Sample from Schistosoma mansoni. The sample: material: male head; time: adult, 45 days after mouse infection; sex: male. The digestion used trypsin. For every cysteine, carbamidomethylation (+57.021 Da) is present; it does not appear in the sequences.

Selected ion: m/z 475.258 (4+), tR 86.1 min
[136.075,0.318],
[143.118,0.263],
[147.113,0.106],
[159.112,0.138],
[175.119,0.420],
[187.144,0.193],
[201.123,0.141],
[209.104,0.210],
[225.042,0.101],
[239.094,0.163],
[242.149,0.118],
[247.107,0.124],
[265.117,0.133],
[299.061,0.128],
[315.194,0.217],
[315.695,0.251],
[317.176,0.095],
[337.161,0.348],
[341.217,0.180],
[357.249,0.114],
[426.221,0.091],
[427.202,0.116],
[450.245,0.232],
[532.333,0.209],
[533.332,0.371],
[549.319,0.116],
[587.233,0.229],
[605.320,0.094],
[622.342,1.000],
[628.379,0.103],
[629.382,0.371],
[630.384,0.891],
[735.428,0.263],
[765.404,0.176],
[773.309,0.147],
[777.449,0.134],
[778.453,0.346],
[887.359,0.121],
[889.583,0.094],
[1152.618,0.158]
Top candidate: EYLQLVSSDKLPVNHR
Estimated probability: 0.90
Other possibilities: n/a
Mods: none; Elemental formula: C84H136N24O26; Share of listed intensity explained: 29%; Bond coverage: 5 of 15; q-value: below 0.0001; Precursor neutral mass: 1897.003 Da; Stretches of unproven order: E1-V6, S7-K10, P12-V13, N14-H15
Ion assignments: 136.08 -> Imm-Y | 175.12 -> y1 | 265.12 -> a2 | 341.22 -> int(QLV) | 426.22 -> y3 | 605.32 -> y5-17 | 622.34 -> y5 | 735.43 -> y6 | 1152.62 -> y10
Further peaks fit a co-eluting peptide: AHQLVMEGFNWCHDR, charge 4, m/z 475.71; its peaks: 209.10 -> b2 | 337.16 -> b3 | 427.20 -> y3 | 450.25 -> b4 | 587.23 -> y4 | 887.36 -> y6